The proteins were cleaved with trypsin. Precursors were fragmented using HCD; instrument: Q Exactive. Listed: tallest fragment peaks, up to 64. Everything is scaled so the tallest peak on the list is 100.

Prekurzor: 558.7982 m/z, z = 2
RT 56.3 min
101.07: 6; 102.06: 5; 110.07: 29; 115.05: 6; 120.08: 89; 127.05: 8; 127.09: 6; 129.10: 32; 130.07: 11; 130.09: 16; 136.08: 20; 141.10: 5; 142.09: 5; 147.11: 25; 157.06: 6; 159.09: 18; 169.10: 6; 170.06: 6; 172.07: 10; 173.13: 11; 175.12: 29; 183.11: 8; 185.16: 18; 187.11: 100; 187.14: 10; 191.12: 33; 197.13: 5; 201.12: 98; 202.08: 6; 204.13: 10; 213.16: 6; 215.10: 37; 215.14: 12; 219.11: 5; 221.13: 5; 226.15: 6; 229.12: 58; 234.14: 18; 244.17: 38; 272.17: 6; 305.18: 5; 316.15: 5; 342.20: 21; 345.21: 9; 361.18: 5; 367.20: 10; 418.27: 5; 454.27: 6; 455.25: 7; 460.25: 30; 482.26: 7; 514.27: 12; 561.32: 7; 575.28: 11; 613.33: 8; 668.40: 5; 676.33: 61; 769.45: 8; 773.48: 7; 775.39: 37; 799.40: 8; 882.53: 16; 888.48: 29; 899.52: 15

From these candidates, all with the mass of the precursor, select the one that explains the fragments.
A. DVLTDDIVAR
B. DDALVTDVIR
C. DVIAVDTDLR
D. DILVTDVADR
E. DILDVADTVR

D; DILVTDVADR.

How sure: very high
Peak identities: 201.12 (a2), 676.33 (y6), 229.12 (b2), 775.39 (y7), 460.25 (y4), 175.12 (y1), 888.48 (y8), 342.20 (b3), 575.28 (y5), 361.18 (y3)